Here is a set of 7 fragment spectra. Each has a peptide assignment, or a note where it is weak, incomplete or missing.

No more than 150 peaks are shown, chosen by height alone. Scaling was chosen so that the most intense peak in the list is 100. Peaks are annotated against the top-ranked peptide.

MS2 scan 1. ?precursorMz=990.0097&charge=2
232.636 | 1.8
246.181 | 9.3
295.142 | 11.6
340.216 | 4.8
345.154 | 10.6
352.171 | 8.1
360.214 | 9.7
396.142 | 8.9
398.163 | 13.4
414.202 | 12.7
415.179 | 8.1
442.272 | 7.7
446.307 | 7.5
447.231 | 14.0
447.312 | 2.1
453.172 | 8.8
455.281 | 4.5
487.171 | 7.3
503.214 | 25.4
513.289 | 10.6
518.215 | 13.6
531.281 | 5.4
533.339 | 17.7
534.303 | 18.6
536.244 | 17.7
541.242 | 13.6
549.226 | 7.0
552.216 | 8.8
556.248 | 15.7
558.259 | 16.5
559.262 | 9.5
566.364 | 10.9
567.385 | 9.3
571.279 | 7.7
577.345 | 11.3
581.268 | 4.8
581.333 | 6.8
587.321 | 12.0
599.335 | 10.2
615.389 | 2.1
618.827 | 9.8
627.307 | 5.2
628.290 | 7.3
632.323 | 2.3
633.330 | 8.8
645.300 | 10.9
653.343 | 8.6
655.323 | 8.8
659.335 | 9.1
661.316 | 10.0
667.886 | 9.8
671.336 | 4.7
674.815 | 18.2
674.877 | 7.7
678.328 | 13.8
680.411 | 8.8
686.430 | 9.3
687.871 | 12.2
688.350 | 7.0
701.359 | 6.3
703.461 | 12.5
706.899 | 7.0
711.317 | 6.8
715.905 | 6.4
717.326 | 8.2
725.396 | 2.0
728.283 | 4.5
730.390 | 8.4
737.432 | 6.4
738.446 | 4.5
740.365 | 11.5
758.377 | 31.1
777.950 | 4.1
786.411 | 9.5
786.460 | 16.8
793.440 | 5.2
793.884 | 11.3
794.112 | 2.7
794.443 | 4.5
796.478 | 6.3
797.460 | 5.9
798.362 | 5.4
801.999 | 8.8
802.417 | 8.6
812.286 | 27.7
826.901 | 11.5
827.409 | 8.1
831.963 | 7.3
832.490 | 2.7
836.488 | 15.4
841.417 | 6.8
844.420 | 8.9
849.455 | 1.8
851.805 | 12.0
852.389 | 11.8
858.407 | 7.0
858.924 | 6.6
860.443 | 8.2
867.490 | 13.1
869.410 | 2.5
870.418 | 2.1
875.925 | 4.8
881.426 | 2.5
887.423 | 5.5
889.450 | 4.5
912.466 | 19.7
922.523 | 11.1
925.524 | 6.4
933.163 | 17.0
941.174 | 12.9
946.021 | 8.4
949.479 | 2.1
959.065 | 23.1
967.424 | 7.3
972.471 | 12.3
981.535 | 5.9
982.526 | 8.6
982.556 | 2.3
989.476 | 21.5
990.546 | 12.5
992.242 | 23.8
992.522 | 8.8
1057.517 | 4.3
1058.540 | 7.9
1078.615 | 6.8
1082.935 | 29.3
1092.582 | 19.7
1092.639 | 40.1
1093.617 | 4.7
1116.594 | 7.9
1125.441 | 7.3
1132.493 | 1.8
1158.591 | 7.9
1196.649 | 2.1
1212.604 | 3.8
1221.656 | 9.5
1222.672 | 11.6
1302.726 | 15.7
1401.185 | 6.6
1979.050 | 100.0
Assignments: 246.181 (y2 +VK); 446.307 (y4 +SL); 533.339 (y5 +S); 680.411 (y6 +F); 737.432 (y7 +G); 922.523 (y9 +QG); 1092.639 (y11 +GI); 1221.656 (y12 +E); 667.886 (y13 2+ +L); 831.963 (y17 2+); 503.214 (b6); 645.300 (b8 +AA); 758.377 (b9 +L); 887.423 (b10 +E); 1057.517 (b12 +GI); 730.390 (y15-NH3 2+); 556.248 (b7-H2O); 740.365 (b9-H2O); 869.410 (b10-H2O); 447.312 (y4 iso1); 870.418 (b10-H2O iso1)
Leading candidate: SSAAADAALEGIQGGFSSLVK
Conf.: 0.90
Molecular formula: C85H139N23O31
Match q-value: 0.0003
Observed mass: 1978.005 Da

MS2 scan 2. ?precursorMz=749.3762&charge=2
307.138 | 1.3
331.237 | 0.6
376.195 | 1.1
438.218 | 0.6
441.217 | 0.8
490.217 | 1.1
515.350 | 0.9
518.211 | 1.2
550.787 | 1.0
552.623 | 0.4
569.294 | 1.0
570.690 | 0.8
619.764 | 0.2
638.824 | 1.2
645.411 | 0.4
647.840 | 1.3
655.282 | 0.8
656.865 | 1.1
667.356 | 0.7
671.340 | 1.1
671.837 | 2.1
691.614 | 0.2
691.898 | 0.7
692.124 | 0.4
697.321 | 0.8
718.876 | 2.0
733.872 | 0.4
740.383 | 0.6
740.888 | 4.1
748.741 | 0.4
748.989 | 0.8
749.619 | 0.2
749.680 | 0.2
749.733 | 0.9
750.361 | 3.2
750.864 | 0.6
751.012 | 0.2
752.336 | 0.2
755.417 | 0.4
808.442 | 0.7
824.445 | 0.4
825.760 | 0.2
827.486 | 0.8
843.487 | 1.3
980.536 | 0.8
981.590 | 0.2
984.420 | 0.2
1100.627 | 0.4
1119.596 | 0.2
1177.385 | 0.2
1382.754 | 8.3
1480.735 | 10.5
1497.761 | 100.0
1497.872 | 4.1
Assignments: 515.350 (y4); 843.487 (y7 +AQE); 980.536 (y8 +H); 518.211 (b5); 655.282 (b6 +H); 755.417 (y6-NH3); 550.787 (y9-NH3 2+); 647.840 (y11-NH3 2+); 490.217 (a5); 740.383 (p-H2O 2+)
Leading candidate: DAHGHHAQEALRR
Conf.: 0.60
Observed mass: 1496.738 Da

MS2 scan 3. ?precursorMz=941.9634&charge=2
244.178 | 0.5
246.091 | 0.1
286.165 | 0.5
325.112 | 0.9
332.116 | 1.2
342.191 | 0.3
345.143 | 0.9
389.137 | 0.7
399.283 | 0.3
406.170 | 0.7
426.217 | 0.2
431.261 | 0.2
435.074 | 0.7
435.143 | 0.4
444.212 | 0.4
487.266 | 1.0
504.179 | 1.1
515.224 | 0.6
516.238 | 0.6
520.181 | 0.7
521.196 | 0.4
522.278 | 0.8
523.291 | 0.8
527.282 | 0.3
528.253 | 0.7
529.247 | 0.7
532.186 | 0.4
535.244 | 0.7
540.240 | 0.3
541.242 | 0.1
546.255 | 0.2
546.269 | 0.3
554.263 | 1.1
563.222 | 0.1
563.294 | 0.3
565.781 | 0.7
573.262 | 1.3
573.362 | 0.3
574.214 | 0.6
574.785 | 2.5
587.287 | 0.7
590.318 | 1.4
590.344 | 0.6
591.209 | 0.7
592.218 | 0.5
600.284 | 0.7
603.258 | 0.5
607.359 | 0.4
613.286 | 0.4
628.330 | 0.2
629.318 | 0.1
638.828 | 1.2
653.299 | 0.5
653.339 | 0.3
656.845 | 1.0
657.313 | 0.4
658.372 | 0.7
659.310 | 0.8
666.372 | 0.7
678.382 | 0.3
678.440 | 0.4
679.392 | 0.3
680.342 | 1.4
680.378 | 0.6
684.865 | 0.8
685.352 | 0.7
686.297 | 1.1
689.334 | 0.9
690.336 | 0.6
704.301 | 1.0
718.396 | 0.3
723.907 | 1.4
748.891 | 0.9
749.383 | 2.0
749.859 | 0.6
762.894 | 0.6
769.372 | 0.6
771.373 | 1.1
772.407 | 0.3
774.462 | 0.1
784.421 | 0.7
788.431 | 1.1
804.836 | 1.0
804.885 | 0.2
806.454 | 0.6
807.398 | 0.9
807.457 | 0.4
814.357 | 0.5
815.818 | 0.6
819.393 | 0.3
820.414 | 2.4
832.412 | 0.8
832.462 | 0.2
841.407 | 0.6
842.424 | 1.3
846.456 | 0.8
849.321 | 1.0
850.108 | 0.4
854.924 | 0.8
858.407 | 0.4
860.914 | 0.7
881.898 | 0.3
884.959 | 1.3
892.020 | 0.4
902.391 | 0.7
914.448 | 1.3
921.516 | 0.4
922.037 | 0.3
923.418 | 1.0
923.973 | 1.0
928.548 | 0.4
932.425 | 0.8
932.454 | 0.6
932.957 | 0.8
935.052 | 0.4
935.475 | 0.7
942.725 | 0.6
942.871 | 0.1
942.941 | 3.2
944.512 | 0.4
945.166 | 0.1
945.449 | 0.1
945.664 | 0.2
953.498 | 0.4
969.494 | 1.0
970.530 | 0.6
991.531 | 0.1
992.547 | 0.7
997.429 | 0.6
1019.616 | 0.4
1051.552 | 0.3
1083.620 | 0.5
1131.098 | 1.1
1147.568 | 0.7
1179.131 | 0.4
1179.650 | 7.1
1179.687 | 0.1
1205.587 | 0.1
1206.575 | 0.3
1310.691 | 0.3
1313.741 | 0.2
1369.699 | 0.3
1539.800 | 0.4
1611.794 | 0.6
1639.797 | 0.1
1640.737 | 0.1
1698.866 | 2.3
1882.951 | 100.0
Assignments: 522.278 (y4); 678.382 (y5 +R); 969.494 (y7 +YQ); 1179.650 (y9 +PI); 590.318 (y9 2+); 1310.691 (y10 +M); 1611.794 (y13 +DEG); 516.238 (b5); 573.262 (b6 +G); 704.301 (b7 +M); 932.957 (p-H2O 2+)
Leading candidate: AISDEGMPIYQRPFMK
Conf.: 0.60
Observed mass: 1881.912 Da

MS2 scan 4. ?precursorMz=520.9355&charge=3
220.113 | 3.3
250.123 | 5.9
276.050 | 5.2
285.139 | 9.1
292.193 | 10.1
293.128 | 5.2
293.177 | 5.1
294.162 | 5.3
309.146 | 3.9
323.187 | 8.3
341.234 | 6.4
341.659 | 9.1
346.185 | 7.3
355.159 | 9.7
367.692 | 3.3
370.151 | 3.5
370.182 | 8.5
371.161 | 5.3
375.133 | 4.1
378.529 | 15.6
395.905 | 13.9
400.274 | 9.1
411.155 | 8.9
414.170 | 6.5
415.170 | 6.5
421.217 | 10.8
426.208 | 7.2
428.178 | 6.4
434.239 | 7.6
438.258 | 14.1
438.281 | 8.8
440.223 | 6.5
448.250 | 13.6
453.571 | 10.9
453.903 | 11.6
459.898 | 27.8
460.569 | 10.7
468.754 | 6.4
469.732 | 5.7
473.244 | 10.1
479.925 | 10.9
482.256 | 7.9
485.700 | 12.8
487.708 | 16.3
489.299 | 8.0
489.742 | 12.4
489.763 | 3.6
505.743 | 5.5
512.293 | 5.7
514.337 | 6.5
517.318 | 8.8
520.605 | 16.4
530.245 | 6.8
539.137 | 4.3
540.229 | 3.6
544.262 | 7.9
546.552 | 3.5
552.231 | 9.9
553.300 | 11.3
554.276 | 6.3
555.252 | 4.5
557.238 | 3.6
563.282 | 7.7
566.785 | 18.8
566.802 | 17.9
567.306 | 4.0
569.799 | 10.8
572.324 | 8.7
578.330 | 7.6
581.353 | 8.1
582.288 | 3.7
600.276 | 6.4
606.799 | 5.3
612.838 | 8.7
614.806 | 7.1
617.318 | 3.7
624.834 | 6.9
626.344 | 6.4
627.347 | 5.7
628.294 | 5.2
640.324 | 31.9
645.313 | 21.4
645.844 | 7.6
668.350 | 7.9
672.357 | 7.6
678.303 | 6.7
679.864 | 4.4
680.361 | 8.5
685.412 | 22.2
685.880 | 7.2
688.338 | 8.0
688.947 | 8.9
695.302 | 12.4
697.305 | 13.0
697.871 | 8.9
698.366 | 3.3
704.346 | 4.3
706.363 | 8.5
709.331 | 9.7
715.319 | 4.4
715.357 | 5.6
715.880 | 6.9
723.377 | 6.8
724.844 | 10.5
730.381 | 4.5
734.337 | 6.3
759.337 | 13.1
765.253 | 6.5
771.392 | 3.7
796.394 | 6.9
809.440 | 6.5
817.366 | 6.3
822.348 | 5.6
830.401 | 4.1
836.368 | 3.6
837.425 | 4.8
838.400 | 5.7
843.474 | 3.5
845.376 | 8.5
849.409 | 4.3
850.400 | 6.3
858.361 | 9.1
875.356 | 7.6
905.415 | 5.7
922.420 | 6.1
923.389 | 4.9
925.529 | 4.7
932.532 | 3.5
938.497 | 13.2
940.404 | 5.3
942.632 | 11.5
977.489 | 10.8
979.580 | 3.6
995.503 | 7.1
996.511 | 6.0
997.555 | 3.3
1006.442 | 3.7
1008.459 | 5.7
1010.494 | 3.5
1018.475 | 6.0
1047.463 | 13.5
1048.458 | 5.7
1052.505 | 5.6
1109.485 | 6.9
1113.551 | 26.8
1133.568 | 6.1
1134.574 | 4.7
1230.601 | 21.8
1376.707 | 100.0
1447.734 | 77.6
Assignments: 438.281 (y3 +YKK); 553.300 (y4 +D); 837.425 (y6 +FH); 938.497 (y7 +T); 469.732 (y7 2+); 995.503 (y8 +G); 566.785 (y9 2+ +H); 640.324 (y10 2+ +F); 1376.707 (y11 +P); 1447.734 (y12 +A); 672.357 (y5-H2O); 977.489 (y8-H2O); 489.742 (y8-NH3 2+); 715.357 (y12-H2O 2+); 706.363 (b7-H2O); 996.511 (y8 iso1)
Leading candidate: IAPFHGTFHDYKK
Conf.: 0.99
Molecular formula: C75H105N19O18
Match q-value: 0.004
Observed mass: 1559.785 Da

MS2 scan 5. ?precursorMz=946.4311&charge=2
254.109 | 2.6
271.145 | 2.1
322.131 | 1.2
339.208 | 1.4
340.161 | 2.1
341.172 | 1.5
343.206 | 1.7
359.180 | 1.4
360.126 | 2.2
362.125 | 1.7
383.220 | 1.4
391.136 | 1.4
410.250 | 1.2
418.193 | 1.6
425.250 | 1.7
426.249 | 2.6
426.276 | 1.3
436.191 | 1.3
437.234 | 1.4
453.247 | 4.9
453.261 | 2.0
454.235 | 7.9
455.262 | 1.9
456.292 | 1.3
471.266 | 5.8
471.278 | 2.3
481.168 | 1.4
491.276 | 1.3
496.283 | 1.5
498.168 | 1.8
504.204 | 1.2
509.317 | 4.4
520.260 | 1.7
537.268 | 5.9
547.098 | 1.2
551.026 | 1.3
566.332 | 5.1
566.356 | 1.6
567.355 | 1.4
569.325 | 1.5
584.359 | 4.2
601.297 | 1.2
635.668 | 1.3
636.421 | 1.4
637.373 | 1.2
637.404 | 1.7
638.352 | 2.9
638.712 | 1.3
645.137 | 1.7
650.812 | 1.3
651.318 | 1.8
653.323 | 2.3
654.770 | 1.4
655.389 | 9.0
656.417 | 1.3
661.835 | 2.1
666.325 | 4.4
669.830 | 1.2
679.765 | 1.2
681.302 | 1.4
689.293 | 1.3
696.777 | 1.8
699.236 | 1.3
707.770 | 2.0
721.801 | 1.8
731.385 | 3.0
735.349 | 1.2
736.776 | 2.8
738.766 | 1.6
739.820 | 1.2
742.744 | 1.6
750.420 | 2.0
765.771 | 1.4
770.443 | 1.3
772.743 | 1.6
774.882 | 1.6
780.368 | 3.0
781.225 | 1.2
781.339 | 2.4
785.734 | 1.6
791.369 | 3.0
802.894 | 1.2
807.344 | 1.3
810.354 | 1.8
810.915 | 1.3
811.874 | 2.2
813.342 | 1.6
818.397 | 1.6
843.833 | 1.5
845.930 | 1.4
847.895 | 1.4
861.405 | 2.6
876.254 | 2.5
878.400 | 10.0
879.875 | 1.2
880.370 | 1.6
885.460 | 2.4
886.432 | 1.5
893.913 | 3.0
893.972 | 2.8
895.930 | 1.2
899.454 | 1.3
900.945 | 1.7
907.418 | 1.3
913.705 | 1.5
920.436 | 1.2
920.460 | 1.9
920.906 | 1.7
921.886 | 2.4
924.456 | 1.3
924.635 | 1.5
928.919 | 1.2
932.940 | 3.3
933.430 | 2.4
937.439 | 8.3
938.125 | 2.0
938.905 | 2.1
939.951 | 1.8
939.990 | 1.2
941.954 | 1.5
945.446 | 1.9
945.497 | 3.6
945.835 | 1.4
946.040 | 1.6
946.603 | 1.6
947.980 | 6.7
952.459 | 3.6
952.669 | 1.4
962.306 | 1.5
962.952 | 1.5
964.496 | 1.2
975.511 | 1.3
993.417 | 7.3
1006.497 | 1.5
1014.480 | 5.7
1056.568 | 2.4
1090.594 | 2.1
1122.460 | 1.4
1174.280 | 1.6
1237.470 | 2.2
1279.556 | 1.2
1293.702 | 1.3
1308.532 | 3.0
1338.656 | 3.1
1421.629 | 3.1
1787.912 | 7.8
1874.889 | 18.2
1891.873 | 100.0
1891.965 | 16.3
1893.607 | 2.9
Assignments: 537.268 (y5); 666.325 (y6 +E); 781.339 (y7 +D); 878.400 (y8 +P); 993.417 (y9 +D); 1122.460 (y10 +E); 1237.470 (y11 +D); 1308.532 (y12 +A); 654.770 (y12 2+); 1421.629 (y13 +L); 271.145 (b3 +QAA); 471.266 (b5 +SL); 655.389 (b7 +LA); 899.454 (b9 +DE); 1014.480 (b10 +D); 254.109 (b3-NH3); 340.161 (b4-H2O); 453.247 (b5-H2O); 454.235 (b5-NH3); 566.332 (b6-H2O); 637.373 (b7-H2O); 638.352 (b7-NH3); 937.439 (p-H2O 2+); 1891.873 (p)
Leading candidate: QAASLLADEDPDETSSSR
Conf.: 0.90
Molecular formula: C75H122N22O35
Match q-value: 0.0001
Observed mass: 1890.848 Da

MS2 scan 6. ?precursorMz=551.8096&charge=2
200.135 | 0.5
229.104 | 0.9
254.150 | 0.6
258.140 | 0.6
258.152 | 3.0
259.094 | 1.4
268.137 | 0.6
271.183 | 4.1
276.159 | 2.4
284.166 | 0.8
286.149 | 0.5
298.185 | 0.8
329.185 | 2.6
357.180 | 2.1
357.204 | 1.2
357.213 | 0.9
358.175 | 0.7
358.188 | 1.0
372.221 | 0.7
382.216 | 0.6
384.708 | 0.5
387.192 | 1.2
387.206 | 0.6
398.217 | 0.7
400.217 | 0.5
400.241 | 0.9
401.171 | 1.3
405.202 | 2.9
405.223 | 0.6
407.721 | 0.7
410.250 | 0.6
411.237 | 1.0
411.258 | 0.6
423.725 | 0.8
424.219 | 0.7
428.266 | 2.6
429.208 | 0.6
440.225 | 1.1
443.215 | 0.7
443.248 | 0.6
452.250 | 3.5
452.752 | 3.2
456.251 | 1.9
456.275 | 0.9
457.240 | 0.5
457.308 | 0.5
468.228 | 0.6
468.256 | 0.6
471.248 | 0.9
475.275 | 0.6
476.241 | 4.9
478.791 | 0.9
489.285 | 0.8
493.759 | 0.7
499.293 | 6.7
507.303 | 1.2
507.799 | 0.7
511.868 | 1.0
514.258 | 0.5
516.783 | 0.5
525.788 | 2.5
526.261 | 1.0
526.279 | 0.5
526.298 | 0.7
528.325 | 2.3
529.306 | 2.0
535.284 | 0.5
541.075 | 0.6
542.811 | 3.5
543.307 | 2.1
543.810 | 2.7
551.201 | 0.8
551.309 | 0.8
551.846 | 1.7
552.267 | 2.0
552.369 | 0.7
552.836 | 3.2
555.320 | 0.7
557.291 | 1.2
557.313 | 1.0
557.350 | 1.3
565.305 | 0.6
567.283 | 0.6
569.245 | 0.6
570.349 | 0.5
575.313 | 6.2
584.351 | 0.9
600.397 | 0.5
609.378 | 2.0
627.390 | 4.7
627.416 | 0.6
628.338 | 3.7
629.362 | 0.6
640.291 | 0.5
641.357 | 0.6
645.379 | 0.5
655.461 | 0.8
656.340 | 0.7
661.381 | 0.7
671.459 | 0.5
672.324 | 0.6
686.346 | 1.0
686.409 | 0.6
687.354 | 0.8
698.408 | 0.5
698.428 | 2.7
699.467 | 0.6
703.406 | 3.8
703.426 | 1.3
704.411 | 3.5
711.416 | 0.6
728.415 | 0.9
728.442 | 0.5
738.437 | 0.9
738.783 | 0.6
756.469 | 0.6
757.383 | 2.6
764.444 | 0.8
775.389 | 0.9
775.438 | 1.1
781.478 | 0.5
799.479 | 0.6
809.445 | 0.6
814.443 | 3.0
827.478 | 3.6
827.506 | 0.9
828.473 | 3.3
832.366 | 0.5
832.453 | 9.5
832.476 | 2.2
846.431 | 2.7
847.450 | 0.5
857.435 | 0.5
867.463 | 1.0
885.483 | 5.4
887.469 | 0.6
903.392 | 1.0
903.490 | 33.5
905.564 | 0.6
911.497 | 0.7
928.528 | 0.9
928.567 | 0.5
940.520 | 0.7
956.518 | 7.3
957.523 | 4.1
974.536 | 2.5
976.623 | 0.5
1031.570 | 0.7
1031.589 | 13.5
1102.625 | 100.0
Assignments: 276.159 (y2 +EK); 405.202 (y3 +E); 476.241 (y4 +A); 575.313 (y5 +V); 703.406 (y6 +K); 832.453 (y7 +E); 903.490 (y8 +A); 452.250 (y8 2+); 1031.589 (y9 +K); 271.183 (b3 +AKA); 528.325 (b5 +EK); 627.390 (b6 +V); 698.428 (b7 +A); 827.478 (b8 +E); 956.518 (b9 +E); 258.152 (y2-H2O); 387.192 (y3-H2O); 814.443 (y7-H2O); 407.721 (y7-H2O 2+); 885.483 (y8-H2O); 443.248 (y8-H2O 2+); 254.150 (b3-NH3); 382.216 (b4-H2O); 609.378 (b6-H2O); 799.479 (a8); 928.528 (a9); 542.811 (p-H2O 2+); 1102.625 (p); 259.094 (internal EE); 329.185 (internal KAE); 452.752 (y8 2+ iso1); 704.411 (y6 iso1); 957.523 (b9 iso1)
Leading candidate: AKAEKVAEEK
Conf.: 0.99
Molecular formula: C47H83N13O17
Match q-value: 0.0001
Observed mass: 1101.605 Da

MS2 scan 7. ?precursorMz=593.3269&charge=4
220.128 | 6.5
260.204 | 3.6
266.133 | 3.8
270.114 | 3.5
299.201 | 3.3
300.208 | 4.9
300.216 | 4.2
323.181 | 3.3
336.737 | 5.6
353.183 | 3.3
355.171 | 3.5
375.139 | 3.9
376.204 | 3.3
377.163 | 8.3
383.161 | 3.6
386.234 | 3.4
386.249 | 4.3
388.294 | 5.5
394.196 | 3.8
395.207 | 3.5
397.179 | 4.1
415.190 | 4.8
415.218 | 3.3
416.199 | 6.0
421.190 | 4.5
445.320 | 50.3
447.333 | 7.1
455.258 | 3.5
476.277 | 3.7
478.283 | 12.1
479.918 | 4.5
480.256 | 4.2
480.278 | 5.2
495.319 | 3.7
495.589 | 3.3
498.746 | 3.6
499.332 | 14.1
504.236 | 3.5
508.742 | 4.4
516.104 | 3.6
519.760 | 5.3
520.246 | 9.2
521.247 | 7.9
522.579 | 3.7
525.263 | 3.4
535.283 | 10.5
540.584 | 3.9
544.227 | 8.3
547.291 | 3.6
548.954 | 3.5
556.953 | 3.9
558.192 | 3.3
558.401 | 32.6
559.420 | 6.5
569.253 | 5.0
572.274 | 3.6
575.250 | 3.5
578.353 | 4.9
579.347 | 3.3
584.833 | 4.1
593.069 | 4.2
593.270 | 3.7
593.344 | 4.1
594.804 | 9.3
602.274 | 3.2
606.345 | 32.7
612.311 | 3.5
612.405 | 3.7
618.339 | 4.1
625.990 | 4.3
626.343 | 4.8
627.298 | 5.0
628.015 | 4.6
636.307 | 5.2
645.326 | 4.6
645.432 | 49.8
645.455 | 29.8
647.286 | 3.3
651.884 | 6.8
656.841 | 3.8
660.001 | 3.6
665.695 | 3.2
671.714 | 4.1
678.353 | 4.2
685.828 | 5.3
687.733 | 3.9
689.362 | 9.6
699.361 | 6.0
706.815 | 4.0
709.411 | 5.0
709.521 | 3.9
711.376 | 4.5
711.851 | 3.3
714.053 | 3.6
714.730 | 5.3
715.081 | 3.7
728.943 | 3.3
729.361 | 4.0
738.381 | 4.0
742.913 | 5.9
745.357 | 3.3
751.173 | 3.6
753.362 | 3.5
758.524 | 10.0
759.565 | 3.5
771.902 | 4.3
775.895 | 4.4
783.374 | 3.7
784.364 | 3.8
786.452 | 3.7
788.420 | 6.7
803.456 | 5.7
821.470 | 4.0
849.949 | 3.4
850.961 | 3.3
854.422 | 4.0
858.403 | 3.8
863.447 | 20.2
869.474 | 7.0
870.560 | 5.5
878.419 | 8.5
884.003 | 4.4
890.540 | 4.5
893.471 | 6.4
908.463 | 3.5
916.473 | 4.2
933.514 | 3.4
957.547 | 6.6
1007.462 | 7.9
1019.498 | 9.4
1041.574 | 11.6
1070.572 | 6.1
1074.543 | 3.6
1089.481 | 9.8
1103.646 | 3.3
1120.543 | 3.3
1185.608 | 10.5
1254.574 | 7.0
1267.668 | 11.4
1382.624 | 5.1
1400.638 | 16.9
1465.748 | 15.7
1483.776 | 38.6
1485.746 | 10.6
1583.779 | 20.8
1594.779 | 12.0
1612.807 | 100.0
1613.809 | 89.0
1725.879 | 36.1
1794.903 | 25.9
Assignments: 260.204 (y2 +IK); 388.294 (y3 +K); 445.320 (y4 +G); 558.401 (y5 +I); 645.432 (y6 +S); 758.524 (y7 +L); 1103.646 (y10 +SEE); 480.278 (y13 3+ +HPT); 478.283 (b4); 606.345 (b5 +Q); 535.283 (b9 2+); 1267.668 (b11 +PT); 1483.776 (b13 +SE); 1612.807 (b14 +E); 1725.879 (b15 +L); 863.447 (b15 2+); 1070.572 (y19-H2O 2+); 786.452 (b7-H2O); 1465.748 (b13-H2O); 1594.779 (b14-H2O); 854.422 (b15-H2O 2+); 1794.903 (b16-H2O); 415.190 (internal PTSE); 1613.809 (b14 iso1)
Leading candidate: LVQHQPTQHPTSEELSIGKIK
Conf.: 0.90
Molecular formula: C104H172N30O33
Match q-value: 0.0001
Observed mass: 2369.278 Da

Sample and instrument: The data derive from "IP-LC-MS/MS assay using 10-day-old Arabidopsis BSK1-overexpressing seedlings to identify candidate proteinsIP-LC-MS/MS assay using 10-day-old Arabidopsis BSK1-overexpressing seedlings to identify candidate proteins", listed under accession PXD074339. Organism(s): Arabidopsis thaliana. Seedling proteins extracted in sucrose/Tris buffer, anti-GFP magnetic bead immunoprecipitation, DTT reduction, iodoacetamide alkylation, trypsin digestion; Easy-nLC 1200 coupled to timsTOF Pro LC-MS/MS. Enzyme used for proteolysis: trypsin. Peptides were fragmented with CID and the spectra were recorded on timsTOF Pro.